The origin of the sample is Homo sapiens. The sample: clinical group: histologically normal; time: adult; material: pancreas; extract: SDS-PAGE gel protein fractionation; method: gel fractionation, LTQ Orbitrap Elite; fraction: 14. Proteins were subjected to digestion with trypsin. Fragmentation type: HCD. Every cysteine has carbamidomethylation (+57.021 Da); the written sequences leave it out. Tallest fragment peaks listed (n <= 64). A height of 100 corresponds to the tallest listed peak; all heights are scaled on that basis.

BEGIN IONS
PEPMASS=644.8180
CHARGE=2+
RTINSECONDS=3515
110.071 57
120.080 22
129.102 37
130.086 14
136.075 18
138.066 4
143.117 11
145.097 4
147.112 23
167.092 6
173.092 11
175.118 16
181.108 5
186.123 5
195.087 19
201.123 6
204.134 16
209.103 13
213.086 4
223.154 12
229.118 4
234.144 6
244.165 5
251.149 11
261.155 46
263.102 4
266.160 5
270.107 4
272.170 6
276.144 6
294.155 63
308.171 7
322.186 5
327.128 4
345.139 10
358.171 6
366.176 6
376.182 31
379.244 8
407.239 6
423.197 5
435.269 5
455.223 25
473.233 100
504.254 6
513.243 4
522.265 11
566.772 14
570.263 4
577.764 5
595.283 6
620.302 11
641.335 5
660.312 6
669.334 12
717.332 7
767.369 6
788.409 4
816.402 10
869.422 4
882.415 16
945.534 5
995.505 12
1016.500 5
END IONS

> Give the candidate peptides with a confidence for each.
* VGHLDFFPN[+0.9840]GGK	confident, 99%

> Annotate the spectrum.
H immonium = 110.071, F immonium = 120.080, a2 = 129.102, y1-17 = 130.086, y1 = 147.112, internal GH-28 = 167.092, y2-18 = 186.123, internal GH = 195.087, internal LD-28 = 201.123, y2 = 204.134, internal PN[+0.9840] = 213.086, internal HL-28 = 223.154, internal LD = 229.118, internal HL = 251.149, y3 = 261.155, internal DF = 263.102, a3 = 266.160, internal PN[+0.9840]G = 270.107, b3-18 = 276.144, b3 = 294.155, internal GHL = 308.171, internal PN[+0.9840]GG = 327.128, y4-18 = 358.171, internal HLD = 366.176, y4 = 376.182, a4 = 379.244, b4 = 407.239, internal GHLD = 423.197, y5 = 473.233, b5-18 = 504.254, internal HLDF = 513.243, b5 = 522.265, y10^2 = 566.772, y11^2 = 595.283, y6 = 620.302, a6 = 641.335, b6 = 669.334, y7 = 767.369, a7 = 788.409, b7 = 816.402

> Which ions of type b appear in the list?
b3, b4, b5, b6 and b7.